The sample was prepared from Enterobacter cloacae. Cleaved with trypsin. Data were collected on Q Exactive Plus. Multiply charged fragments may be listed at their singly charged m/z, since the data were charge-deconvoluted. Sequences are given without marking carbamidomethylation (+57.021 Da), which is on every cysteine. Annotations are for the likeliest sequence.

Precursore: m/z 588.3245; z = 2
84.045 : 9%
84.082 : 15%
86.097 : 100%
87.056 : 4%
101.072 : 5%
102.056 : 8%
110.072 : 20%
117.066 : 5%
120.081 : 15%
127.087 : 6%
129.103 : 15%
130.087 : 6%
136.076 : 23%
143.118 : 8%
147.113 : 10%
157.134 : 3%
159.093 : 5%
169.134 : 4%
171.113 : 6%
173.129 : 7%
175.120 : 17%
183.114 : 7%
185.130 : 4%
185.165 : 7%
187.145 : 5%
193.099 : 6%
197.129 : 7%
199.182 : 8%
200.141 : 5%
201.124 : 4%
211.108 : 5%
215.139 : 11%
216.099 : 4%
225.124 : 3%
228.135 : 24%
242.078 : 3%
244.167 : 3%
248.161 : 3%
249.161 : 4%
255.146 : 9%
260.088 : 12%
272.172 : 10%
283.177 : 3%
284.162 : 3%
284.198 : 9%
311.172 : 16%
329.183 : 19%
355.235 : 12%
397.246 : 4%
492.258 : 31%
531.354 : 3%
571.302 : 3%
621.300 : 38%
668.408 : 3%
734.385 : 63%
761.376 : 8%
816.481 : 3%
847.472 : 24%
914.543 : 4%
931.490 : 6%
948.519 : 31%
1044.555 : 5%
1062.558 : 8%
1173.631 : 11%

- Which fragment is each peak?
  [(84.045, "imm E-H2O"), (86.097, "imm L/I"), (87.056, "imm N"), (102.056, "imm E"), (136.076, "imm Y"), (175.120, "y1"), (187.145, "TL-CO internal"), (197.129, "TL-H2O internal"), (200.141, "a2"), (211.108, "b2-NH3"), (215.139, "TL internal"), (216.099, "NT internal"), (228.135, "b2"), (255.146, "y2-NH3"), (272.172, "y2"), (311.172, "b3-H2O"), (329.183, "b3"), (492.258, "y4"), (621.300, "y5"), (734.385, "y6"), (847.472, "y7"), (931.490, "y8-NH3"), (948.519, "y8"), (1044.555, "y9-H2O"), (1062.558, "y9")]

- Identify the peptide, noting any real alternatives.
  LNTLLEGYPR (prob. 99%)